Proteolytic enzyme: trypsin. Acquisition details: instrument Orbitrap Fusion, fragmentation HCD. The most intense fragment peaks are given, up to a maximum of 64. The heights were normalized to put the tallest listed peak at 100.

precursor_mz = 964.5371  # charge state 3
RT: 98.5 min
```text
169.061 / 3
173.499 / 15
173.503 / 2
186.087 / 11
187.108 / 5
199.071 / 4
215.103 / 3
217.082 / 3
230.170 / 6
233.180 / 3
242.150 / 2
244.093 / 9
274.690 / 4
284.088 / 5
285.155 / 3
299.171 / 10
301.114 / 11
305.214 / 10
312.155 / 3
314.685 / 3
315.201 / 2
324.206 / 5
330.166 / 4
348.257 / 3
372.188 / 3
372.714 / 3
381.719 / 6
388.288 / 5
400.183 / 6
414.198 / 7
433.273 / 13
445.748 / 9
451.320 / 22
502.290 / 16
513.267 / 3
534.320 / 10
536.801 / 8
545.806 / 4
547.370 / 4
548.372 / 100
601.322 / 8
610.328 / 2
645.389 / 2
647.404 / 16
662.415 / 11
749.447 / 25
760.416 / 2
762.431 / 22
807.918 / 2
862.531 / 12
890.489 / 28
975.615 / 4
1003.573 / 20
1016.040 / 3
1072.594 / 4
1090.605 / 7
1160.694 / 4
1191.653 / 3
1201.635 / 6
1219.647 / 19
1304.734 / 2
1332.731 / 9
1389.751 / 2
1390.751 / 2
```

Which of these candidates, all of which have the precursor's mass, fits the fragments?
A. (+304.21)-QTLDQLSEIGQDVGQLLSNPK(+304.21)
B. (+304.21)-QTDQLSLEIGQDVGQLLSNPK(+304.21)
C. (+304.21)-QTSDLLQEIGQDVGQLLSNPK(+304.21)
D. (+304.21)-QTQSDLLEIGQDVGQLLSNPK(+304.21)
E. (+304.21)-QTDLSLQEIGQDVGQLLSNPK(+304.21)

It's A: (+304.21)-QTLDQLSEIGQDVGQLLSNPK(+304.21).

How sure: 99%
Fragment ions: 548.372 y2, 890.489 b5, 749.447 y4, 451.320 y1, 762.431 b4, 1003.573 b6, 1219.647 b8, 647.404 b3, 433.273 b1, 862.531 y5, 186.087 internal GQ, 301.114 internal GQD, 662.415 y3, 299.171 internal IGQ, 534.320 b2, 305.214 cleaved tag, 244.093 internal DQ, 1332.731 b9, 1090.605 b7, 414.198 internal IGQD, 1201.635 b8-H2O, 400.183 internal GQDV, 187.108 internal DV-CO, 1160.694 y8, 330.166 internal TLD, 199.071 internal SE-H2O, 975.615 y6, 1072.594 b7-H2O, 274.690 y2++, 312.155 internal TLD-H2O, 217.082 internal SE, 285.155 internal VGQ, 1191.653 a8, 215.103 internal DV, 1390.751 b10 iso1, 645.389 y3-NH3, 242.150 internal QL, 1389.751 b10, 1304.734 a9